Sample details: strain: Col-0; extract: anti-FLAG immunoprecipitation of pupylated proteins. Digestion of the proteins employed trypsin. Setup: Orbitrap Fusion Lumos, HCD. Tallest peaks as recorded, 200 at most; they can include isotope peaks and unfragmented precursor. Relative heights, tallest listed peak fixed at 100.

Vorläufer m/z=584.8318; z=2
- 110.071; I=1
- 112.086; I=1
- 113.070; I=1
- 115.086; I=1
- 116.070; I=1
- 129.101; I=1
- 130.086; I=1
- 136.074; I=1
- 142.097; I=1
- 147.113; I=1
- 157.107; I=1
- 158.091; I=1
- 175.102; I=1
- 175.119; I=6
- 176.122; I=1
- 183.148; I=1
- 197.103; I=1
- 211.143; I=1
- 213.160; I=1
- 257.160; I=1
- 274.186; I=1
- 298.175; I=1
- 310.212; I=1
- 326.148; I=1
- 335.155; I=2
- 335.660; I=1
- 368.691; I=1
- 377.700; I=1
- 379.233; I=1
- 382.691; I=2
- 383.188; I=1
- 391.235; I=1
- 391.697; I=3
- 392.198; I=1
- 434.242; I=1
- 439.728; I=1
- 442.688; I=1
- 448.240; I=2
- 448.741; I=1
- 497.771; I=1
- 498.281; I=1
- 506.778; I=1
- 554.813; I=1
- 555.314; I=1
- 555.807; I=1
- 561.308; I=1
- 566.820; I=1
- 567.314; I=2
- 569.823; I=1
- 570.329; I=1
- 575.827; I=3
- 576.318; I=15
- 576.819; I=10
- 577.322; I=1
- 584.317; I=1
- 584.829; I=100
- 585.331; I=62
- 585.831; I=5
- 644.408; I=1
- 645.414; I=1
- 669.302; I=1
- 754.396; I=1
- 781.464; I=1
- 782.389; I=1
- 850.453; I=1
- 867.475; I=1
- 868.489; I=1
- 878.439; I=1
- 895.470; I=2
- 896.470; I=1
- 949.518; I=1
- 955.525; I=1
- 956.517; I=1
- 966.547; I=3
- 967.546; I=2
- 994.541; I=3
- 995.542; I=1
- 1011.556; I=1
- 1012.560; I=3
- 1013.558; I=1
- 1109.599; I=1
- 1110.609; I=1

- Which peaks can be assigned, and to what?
  175.119 y1 | 274.186 y2 | 644.408 y6 | 781.464 y7 | 391.235 y7^2+ | 868.489 y8 | 955.525 y9 | 1012.560 y10 | 506.778 y10^2+ | 669.302 b7 | 335.155 b7^2+ | 782.389 b8 | 391.697 b8^2+ | 895.470 b9 | 448.240 b9^2+ | 994.541 b10 | 497.771 b10^2+ | 157.107 y1-H2O | 158.091 y1-NH3 | 257.160 y2-NH3 | 197.103 b2-NH3 | 326.148 b7-H2O^2+ | 382.691 b8-H2O^2+ | 383.188 b8-NH3^2+ | 878.439 b9-NH3 | 439.728 b9-NH3^2+ | 754.396 a8 | 867.475 a9 | 966.547 a10 | 575.827 prec-H2O^2+ | 576.318 prec-NH3^2+ | 584.829 prec^2+ | 213.160 int. LV | 110.071 immonium H | 112.086 immonium R-NH3 | 176.122 y1 iso1 | 335.660 b7^2+ iso1 | 392.198 b8^2+ iso1 | 448.741 b9^2+ iso1 | 576.819 prec-NH3^2+ iso1 | 577.322 prec-NH3^2+ iso2 | 585.331 prec^2+ iso1 | 585.831 prec^2+ iso2 | 645.414 y6 iso1 | 896.470 b9 iso1 | 967.546 a10 iso1 | 995.542 b10 iso1 | 1013.558 y10 iso1

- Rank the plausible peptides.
  RGSSHGSLLVR
Match probability: 0.99
Not ruled out: none